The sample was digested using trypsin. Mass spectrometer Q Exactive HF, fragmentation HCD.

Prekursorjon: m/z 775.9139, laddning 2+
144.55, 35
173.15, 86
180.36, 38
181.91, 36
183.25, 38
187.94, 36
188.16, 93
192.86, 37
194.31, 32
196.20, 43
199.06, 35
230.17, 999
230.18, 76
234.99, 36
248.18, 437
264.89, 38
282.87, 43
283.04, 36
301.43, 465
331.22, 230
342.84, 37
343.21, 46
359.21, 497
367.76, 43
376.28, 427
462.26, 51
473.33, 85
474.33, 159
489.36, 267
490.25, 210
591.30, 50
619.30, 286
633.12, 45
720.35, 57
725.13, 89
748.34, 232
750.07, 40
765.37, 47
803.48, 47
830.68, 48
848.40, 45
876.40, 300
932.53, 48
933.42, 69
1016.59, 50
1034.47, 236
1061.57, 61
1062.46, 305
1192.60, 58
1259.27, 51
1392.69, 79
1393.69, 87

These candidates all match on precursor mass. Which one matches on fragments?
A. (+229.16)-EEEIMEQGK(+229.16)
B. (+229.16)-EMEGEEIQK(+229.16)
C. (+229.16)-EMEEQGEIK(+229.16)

Option: C; peptide: (+229.16)-EMEEQGEIK(+229.16).

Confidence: high
Identified fragments: cleaved tag (230.17), a1 (331.22), b1 (359.21), y1 (376.28), a2 (462.26), y2 (489.36), b2 (490.25), a3 (591.30), b3 (619.30), a4 (720.35), b4 (748.34), y5 (803.48), a5 (848.40), b5 (876.40), y6 (932.53), b6 (933.42), a7 (1034.47), y7 (1061.57), b7 (1062.46), y8 (1192.60)